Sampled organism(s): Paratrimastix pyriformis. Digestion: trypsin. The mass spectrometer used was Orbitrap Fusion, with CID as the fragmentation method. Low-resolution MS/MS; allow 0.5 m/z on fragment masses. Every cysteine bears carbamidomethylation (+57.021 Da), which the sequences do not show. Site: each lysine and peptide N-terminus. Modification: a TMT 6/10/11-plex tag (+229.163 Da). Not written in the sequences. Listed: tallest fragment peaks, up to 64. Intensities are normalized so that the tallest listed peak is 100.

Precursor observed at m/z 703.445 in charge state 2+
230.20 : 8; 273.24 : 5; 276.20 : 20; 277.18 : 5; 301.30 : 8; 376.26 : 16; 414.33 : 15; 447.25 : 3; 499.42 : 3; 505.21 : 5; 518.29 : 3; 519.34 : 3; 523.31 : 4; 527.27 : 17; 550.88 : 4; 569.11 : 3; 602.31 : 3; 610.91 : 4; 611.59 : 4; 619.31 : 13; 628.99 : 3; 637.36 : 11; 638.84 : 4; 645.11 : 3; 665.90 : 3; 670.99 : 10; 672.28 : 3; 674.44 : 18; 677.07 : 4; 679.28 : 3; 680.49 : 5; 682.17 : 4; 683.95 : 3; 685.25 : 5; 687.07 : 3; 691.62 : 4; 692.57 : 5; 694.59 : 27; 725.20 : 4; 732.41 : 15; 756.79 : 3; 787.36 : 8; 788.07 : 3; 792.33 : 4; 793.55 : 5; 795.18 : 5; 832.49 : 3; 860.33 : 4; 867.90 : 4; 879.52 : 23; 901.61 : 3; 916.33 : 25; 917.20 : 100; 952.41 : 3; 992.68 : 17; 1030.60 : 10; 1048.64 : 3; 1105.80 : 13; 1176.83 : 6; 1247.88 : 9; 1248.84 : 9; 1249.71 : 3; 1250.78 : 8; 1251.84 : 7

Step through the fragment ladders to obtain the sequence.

The precursor m/z of 703.445 at charge 2+ translates to a neutral mass of 1404.875 Da.

Beginning at water plus a proton (19.018), read the y ions from the C-terminus:
y1 376.26: +357.24 = K(+229.16)
y2 505.21: +128.95 = E
y3 619.31: +114.10 = N
y4 732.41: +113.10 = L/I
y5 879.52: +147.11 = F
y6 992.68: +113.16 = L/I
y7 1105.80: +113.12 = L/I
From the final y ion to the whole peptide (MH+): 300.08 = A with the terminal +229.16

Beginning at a proton (1.007), read the b ions from the N-terminus:
b1 301.30: +300.29 = A with the terminal +229.16
b2 414.33: +113.03 = L/I
b3 527.27: +112.94 = L/I
b4 674.44: +147.17 = F
b6 901.61: +227.17 = tentatively A + R, or L/I + N, or Q + V, order unknown
b7 1030.60: +128.99 = E
Taking water and the last b ion from MH+ leaves 357.27 = K(+229.16)

ALLFLNEK, calculated mass 1404.875 Da, is the peptide that was matched. Caveat: nothing in these steps tells L from I.

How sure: 0.99
What each peak is:
a1 273.24
b1 301.30
y1 376.26
b2 414.33
a3 499.42
y2 505.21
b3 527.27
y3-NH3 602.31
y3 619.31
b4 674.44
precursor-H2O(2+) 694.59
y4 732.41
y5 879.52
b6 901.61
y6 992.68
b7 1030.60
y7 1105.80